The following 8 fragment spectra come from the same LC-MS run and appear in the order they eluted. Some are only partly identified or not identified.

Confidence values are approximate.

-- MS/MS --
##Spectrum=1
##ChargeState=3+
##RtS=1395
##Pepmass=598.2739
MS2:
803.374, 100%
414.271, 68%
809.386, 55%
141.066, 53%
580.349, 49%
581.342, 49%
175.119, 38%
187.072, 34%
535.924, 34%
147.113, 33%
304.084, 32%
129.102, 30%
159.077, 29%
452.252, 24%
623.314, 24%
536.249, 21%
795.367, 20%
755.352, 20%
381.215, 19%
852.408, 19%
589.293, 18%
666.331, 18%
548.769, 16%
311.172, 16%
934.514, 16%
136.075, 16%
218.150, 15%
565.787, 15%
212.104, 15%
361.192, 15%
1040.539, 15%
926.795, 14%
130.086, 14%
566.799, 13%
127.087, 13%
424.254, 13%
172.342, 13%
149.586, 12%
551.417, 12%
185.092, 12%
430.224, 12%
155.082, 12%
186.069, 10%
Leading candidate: ADPNRGPSGMGEYNQAK via the M+1 peak 90%
Ion assignments: 803.374 y15^2; 809.386 y7; 187.072 b2; 147.113 y1; 129.102 y1-H2O; 159.077 a2; 623.314 y5; 795.367 b8; 136.075 Imm-Y; 218.150 y2; 130.086 y1-NH3

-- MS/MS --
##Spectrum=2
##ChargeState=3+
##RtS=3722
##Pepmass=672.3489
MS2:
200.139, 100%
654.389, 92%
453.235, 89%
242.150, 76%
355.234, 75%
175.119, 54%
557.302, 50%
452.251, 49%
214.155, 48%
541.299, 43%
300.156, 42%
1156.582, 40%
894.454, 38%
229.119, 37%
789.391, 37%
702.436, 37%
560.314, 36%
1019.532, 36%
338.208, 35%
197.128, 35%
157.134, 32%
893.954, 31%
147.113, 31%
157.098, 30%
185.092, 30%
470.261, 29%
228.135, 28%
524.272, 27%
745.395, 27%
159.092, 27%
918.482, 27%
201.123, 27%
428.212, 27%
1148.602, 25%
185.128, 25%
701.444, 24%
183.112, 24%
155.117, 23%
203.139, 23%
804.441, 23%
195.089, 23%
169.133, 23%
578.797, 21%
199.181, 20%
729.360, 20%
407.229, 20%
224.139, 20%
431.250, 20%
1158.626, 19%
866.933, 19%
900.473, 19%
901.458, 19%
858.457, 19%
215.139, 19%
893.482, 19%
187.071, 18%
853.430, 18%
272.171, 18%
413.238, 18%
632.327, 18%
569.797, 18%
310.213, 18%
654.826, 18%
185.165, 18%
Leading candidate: none found

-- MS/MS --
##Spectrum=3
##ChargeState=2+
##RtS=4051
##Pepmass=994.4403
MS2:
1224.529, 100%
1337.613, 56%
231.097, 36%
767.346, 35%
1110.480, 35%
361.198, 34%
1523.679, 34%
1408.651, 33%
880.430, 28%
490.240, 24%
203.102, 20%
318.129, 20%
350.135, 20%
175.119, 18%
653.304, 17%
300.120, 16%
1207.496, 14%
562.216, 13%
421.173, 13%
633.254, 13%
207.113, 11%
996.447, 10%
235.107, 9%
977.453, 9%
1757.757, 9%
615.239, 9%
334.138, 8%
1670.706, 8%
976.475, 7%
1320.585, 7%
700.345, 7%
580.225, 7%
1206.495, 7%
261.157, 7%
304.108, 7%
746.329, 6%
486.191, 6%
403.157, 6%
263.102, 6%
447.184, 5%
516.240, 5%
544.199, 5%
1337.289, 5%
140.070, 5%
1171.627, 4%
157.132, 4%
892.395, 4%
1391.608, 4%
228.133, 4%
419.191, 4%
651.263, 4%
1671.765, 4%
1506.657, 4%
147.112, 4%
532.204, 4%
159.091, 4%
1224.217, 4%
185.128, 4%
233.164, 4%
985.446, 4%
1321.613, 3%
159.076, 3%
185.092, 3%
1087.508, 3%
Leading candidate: no confident match

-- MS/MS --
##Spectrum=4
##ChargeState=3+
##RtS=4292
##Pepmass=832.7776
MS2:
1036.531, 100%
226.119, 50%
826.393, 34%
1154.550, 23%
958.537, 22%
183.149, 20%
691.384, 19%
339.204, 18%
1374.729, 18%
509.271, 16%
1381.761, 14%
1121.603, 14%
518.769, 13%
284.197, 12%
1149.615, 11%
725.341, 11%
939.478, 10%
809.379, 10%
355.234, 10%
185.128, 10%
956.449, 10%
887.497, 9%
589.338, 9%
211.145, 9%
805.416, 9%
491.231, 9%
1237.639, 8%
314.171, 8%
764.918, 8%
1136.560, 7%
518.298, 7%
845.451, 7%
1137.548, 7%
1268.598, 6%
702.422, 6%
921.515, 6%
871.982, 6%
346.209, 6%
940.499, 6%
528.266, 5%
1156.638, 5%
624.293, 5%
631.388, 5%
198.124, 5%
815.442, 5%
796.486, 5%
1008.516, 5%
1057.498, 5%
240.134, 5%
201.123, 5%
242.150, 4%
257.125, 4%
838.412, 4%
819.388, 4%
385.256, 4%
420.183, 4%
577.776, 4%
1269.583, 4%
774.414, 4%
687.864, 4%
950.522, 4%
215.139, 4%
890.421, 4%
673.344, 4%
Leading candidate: IGIIAYAGQAYPQLPITTDYGAAK via the M+1 peak 99%
Ion assignments: 1036.531 y10; 226.119 int. PQ; 826.393 y8; 958.537 b10; 183.149 int. LP-CO; 339.204 int. PQL; 1374.729 y13; 509.271 y5; 1121.603 b11; 518.769 y10^2; 284.197 b3; 1149.615 y11; 725.341 y7; 939.478 y9; 355.234 int. GIIA; 185.128 int. IA; 887.497 b9; 211.145 int. LP; 702.422 b7; 346.209 y4; 528.266 int. PITTD; 624.293 y6; 631.388 b6; 198.124 int. PQ-CO; 201.123 y2-NH3; 242.150 int. QL; 257.125 int. AGQ; 687.864 y13^2; 215.139 int. IT

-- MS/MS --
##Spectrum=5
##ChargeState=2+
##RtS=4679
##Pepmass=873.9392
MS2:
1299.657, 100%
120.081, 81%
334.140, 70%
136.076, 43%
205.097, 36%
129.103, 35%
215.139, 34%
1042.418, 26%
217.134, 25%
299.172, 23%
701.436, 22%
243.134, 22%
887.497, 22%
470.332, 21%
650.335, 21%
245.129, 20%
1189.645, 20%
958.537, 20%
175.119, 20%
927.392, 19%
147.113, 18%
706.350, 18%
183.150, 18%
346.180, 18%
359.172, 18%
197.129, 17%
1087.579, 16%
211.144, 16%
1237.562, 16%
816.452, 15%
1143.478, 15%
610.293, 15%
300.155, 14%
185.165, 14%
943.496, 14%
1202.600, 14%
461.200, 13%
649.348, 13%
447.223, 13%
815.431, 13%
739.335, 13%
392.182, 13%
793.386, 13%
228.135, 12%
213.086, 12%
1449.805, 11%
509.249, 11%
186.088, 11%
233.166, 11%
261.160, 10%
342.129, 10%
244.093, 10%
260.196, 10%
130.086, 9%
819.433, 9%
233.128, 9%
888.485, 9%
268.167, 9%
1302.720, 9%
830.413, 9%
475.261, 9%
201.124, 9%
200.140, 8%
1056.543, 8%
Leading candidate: FGELPDEAADLLNSVR via the M+1 peak 99%
Ion assignments: 1299.657 y12; 120.081 Imm-F; 334.140 b3; 205.097 b2; 701.436 y6; 887.497 y8; 650.335 y12^2; 958.537 y9; 175.119 y1; 1087.579 y10; 816.452 y7; 300.155 int. GEL; 1202.600 y11; 447.223 b4; 342.129 int. PDE; 475.261 y4

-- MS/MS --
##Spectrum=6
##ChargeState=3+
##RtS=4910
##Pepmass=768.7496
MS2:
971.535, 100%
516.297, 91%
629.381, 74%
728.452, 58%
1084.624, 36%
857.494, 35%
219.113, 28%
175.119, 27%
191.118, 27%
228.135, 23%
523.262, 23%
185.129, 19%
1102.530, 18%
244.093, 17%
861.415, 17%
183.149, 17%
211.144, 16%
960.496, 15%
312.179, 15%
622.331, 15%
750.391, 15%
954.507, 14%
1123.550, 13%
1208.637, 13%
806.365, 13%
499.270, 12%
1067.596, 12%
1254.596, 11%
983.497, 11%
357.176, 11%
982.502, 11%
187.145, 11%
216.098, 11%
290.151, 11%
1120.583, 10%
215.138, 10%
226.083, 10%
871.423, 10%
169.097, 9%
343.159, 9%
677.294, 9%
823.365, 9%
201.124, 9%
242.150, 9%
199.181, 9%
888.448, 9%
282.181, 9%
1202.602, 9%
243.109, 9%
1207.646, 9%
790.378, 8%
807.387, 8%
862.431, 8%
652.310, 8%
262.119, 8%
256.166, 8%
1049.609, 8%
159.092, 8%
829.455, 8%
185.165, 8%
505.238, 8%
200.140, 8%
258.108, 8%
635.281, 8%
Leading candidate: AFATNFNGPLSVINEVLPIMR via the M+1 peak 98%
Ion assignments: 971.535 y8; 516.297 y4; 629.381 y5; 728.452 y6; 1084.624 y9; 857.494 y7; 219.113 b2; 175.119 y1; 191.118 a2; 228.135 int. IN; 1102.530 b11-H2O; 244.093 int. NE; 183.149 int. PL-CO; 211.144 int. PL; 954.507 y8-NH3; 499.270 y4-NH3; 1067.596 y9-NH3; 357.176 int. INE; 216.098 int. TN; 290.151 b3; 226.083 int. NE-H2O; 343.159 int. NEV; 201.124 int. LS; 652.310 b6; 262.119 int. NF; 505.238 b5; 200.140 int. IN-CO; 635.281 b6-NH3

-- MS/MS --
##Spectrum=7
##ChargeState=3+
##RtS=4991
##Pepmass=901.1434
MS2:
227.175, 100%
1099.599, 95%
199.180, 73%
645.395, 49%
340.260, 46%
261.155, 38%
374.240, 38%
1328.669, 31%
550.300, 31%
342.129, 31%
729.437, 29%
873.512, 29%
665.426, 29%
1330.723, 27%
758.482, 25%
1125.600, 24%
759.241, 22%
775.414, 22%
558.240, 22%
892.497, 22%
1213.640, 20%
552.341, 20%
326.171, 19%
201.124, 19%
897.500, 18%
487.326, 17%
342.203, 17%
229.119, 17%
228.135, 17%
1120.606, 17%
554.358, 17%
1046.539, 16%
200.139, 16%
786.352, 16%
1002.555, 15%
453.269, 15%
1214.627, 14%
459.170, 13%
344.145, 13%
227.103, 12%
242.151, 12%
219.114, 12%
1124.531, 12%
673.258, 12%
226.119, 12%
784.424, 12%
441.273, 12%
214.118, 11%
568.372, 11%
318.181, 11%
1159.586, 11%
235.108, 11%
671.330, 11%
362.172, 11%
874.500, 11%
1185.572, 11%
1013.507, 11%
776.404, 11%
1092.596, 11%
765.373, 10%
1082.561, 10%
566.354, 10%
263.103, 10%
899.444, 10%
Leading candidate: LLIIDVDDLDFVDNPEDLGTILNK via the M+2 peak 99%
Ion assignments: 227.175 b2; 1099.599 y10; 199.180 a2; 645.395 y6; 340.260 b3; 261.155 y2; 374.240 y3; 1328.669 y12; 550.300 y10^2; 342.129 int. PED; 873.512 y8; 758.482 y7; 1125.600 b10; 1213.640 y11; 201.124 int. ID-CO; 897.500 b8; 487.326 y4; 342.203 int. IID; 229.119 int. ID; 228.135 int. LN; 200.139 int. LN-CO; 1002.555 y9; 459.170 int. DDLD; 344.145 int. DDL; 227.103 int. PE; 441.273 int. IIDV; 568.372 b5; 235.108 int. DF-CO; 362.172 int. DFV; 1082.561 y10-NH3; 263.103 int. DF

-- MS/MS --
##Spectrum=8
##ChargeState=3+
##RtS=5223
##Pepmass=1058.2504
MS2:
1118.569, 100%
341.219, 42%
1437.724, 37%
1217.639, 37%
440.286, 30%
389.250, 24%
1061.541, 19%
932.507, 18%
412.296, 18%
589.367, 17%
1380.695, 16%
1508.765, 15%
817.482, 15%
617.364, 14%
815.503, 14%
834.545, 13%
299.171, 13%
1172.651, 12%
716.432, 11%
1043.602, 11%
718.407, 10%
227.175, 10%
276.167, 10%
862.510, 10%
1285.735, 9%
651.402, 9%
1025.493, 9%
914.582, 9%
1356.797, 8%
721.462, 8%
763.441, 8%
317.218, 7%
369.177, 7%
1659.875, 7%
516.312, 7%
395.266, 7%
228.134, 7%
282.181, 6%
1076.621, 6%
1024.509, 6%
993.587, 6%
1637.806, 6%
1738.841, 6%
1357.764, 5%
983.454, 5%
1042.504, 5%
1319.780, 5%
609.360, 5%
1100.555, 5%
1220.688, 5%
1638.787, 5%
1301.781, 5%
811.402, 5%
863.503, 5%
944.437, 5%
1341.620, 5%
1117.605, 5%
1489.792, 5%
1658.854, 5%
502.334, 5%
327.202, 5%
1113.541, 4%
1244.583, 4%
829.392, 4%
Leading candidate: LLNVPLAIVDATVLTEAGYVGEDVESILTR via the M+2 peak 99%
Ion assignments: 1118.569 y10; 341.219 b3; 1437.724 y13; 1217.639 y11; 440.286 b4; 389.250 y3; 1061.541 y9; 932.507 y8; 589.367 y5; 1380.695 y12; 1508.765 y14; 817.482 y7; 834.545 b8; 718.407 y6; 227.175 b2; 276.167 y2; 721.462 b7; 395.266 int. PLAI; 228.134 int. LN; 282.181 int. PLA; 1637.806 y15; 1738.841 y16; 1319.780 b13; 609.360 int. PLAIVD; 1100.555 y10-H2O; 1301.781 b13-H2O; 502.334 y4; 327.202 int. LNV

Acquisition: Derived from Maribacter sp. MAR_2009_72. The study asks how particle-associated Maribacter strains degrade laminarin without a canonical polysaccharide utilization locus. Maribacter sp. MAR_2009_72 was grown on limiting casamino acids alone or with added laminarin, glucose or galactose, in triplicate cultures, and whole-cell proteomes were compared. Sample details: strain: MAR_2009_72 (DSM 29384); material: cells; medium: HaHa_100V with 0.3 g/L casamino acids; treatment: galactose; dose: 2 g/L; time: harvest at OD600 0.25. Digestion was done with trypsin. Peptides were fragmented with HCD and the spectra were recorded on Q Exactive HF.